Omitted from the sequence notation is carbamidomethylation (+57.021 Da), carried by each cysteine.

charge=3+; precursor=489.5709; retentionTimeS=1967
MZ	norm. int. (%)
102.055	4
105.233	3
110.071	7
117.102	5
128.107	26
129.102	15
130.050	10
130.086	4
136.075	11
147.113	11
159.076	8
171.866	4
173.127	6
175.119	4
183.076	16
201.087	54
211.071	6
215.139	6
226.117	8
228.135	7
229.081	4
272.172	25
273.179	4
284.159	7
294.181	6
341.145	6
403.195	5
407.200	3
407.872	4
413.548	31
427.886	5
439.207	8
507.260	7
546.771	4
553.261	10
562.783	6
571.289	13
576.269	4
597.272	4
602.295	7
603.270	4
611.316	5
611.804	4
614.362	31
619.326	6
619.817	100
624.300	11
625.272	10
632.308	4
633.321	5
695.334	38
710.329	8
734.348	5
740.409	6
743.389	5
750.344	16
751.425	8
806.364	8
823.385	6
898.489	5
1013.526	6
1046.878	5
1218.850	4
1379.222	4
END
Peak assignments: 147.113 [y1 +K], 614.362 [y5], 751.425 [y6 +H], 898.489 [y7 +F], 1013.526 [y8 +D], 507.260 [y8++], 571.289 [y9++ +Q], 619.817 [y10++ +P], 413.548 [y10+++], 229.081 [b2 +(+42.01)-DA], 129.102 [y1-H2O], 130.086 [y1-NH3], 562.783 [y9-NH3++], 211.071 [b2-H2O], 130.050 [a1], 201.087 [a2], 226.117 [internal PQ], 341.145 [internal PQD], 625.272 [internal PQDFH], 110.071 [H immonium]
Peptide candidates:
1) (+42.01)-DAPQDFHPDRVK (prob. 0.99)
Error: -2.8 ppm | Explained intensity: 50% | Bond coverage: 7 of 11 | Neutral mass: 1465.691 Da | Order taken from the database: D1-A2, P8-V11

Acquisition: The sample comes from Homo sapiens. The digestion used trypsin. Fragmented by HCD.